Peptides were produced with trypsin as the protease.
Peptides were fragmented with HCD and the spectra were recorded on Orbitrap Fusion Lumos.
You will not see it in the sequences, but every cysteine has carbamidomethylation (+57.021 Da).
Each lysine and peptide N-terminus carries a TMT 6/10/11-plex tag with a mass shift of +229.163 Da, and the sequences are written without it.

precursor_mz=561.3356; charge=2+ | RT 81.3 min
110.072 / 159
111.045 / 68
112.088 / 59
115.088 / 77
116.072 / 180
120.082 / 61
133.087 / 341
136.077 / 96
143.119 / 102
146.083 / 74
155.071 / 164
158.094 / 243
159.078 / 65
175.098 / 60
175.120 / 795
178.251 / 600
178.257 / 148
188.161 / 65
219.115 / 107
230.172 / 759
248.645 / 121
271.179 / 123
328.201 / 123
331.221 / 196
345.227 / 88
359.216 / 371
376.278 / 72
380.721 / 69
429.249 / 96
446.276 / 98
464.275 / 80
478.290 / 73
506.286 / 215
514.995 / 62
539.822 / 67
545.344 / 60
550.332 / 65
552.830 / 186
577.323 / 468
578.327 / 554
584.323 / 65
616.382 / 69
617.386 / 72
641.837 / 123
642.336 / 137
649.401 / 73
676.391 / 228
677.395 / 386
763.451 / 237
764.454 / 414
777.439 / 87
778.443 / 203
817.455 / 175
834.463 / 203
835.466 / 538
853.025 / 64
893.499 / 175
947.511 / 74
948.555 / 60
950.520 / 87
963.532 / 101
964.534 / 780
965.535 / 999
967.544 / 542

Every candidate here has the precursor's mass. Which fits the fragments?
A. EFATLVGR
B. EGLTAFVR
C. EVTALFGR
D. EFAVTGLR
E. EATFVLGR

D - EFAVTGLR. b and y ions that find a matching peak: 7 for A, 3 for B, 3 for C, 12 for D and 5 for E.

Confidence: 99%
Annotation: 175.120 [y1] | 345.227 [y3] | 446.276 [y4] | 545.344 [y5] | 616.382 [y6] | 763.451 [y7] | 359.216 [b1] | 506.286 [b2] | 577.323 [b3] | 676.391 [b4] | 777.439 [b5] | 834.463 [b6] | 158.094 [y1-NH3] | 271.179 [y2-NH3] | 328.201 [y3-NH3] | 429.249 [y4-NH3] | 331.221 [a1] | 478.290 [a2] | 112.088 [imm(R-NH3)] | 120.082 [imm(F)] | 230.172 [intact tag]